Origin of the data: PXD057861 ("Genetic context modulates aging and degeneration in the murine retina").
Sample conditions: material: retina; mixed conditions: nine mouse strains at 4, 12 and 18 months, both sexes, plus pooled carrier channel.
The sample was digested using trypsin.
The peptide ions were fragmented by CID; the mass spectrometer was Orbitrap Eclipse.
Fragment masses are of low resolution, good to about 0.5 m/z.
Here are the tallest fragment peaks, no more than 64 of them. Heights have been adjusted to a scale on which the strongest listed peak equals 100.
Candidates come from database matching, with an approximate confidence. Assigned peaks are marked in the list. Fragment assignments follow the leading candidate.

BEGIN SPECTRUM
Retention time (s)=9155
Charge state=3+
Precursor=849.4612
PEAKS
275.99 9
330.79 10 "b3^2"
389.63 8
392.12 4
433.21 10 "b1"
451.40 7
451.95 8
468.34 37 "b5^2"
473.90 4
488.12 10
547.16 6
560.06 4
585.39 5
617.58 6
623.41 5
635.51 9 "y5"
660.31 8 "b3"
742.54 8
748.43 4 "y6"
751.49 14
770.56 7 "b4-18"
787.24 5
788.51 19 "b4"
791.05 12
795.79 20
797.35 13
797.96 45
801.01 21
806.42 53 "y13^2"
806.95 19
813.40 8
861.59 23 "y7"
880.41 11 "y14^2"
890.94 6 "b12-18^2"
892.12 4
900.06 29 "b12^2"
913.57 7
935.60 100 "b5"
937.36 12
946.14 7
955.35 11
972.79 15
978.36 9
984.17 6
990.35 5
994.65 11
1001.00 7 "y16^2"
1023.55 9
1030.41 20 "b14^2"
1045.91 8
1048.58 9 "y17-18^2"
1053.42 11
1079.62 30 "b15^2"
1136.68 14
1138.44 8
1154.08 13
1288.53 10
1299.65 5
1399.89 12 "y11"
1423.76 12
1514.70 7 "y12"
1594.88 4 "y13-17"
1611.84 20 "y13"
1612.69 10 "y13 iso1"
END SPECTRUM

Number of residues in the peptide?
18 amino acid residues.

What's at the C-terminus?
R = arginine.

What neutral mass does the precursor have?
2545.362 Da, the result of (m/z minus 1.00728) times 3.

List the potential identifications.
(tmtpro)-QLNQFPDFNNYLIFVLTR (very strong, 99%)

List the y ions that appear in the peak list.
y5, y6, y7, y11, y12, y13, y14 and y16.

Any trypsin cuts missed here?
No missed cleavages.